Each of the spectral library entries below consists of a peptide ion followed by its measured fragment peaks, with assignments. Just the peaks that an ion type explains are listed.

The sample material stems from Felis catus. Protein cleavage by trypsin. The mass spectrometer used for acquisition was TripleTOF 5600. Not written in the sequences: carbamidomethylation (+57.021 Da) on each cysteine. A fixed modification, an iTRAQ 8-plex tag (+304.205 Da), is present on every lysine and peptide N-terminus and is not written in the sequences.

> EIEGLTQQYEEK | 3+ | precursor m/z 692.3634
BEGIN PEAKS
136.078 333 [Imm-Y]
305.211 288 [intact tag]
406.257 90 [a1]
434.253 909 [b1]
451.315 800 [y1]
519.338 110 [a2]
547.333 330 [b2]
562.349 149 [y2-H2O]
580.350 297 [y2]
676.380 358 [b3]
709.405 205 [y3]
733.396 999 [b4]
818.493 158 [a5]
846.487 343 [b5]
872.469 234 [y4]
929.510 191 [b6-H2O]
947.533 220 [b6]
1000.503 59 [y5]
1075.585 77 [b7]
END PEAKS
Est. probability: 0.90

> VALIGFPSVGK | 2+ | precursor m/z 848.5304
BEGIN PEAKS
305.213 392 [intact tag]
404.284 409 [b1]
451.310 325 [y1]
475.319 472 [b2]
588.396 346 [b3]
701.486 172 [b4]
758.511 261 [b5]
791.498 525 [y5]
905.584 313 [b6]
995.575 156 [y7]
1221.745 323 [y9]
1292.810 312 [y10]
1696.061 999 [p]
END PEAKS
Est. probability: 0.99

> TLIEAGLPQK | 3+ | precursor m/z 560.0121
BEGIN PEAKS
338.719 176 [y3++]
406.259 328 [b1]
451.315 999 [y1]
501.337 152 [b2-H2O]
519.341 645 [b2]
562.350 170 [y2-NH3]
579.369 164 [y2]
632.424 348 [b3]
676.424 480 [y3]
761.458 373 [b4]
832.496 165 [b5]
889.519 564 [b6]
END PEAKS
Est. probability: 0.99

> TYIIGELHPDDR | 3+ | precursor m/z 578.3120
BEGIN PEAKS
136.078 272 [Imm-Y]
158.095 60 [y1-NH3]
175.122 548 [y1]
273.124 85 [y2-NH3]
290.149 985 [y2]
305.212 94 [intact tag]
320.149 65 [y5++]
388.147 69 [y3-NH3]
405.174 67 [y3]
406.258 434 [b1]
437.217 114 [GELH internal]
485.203 130 [y4-NH3]
502.225 817 [y4]
541.325 288 [a2]
551.309 324 [b2-H2O]
569.319 999 [b2]
639.281 203 [y5]
654.407 159 [a3]
682.401 668 [b3]
752.380 108 [y6]
795.490 129 [b4]
852.511 116 [b5]
938.437 335 [y8]
981.553 187 [b6]
1051.506 88 [y9]
END PEAKS
Est. probability: 0.90

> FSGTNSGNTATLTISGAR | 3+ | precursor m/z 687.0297
BEGIN PEAKS
158.092 127 [y1-NH3]
175.119 468 [y1]
187.143 370 [TL-CO internal]
198.086 110 [TN-H2O internal]
215.139 228 [TL internal]
216.097 186 [TN internal]
273.119 150 [GTN internal]
303.175 112 [y3]
305.211 196 [intact tag]
316.186 150 [TLT internal]
373.183 268 [y4-NH3]
390.211 557 [y4]
424.281 167 [a1]
452.279 999 [b1]
503.299 332 [y5]
521.295 132 [b2-H2O]
539.306 352 [b2]
596.346 156 [b3]
604.332 663 [y6]
669.392 132 [a4]
679.365 237 [b4-H2O]
697.389 206 [b4]
699.422 110 [y7-H2O]
717.427 442 [y7]
811.434 393 [b5]
818.473 735 [y8]
871.500 120 [y9-H2O]
880.448 121 [b6-H2O]
889.526 413 [y9]
898.455 121 [b6]
955.465 211 [b7]
972.564 111 [y10-H2O]
990.573 205 [y10]
1052.505 116 [b8-NH3]
1069.535 241 [b8]
1152.557 145 [b9-H2O]
END PEAKS
Est. probability: 0.99

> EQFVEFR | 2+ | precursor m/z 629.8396
BEGIN PEAKS
158.091 97 [y1-NH3]
175.117 212 [y1]
305.160 94 [y2-NH3]
322.187 485 [y2]
434.252 270 [b1]
451.234 53 [y3]
550.300 71 [y4]
562.304 196 [b2]
681.379 60 [a3]
697.378 66 [y5]
709.382 214 [b3]
808.413 107 [y6-NH3]
808.458 145 [b4]
825.426 156 [y6]
937.492 203 [b5]
1258.674 999 [p]
END PEAKS
Est. probability: 0.99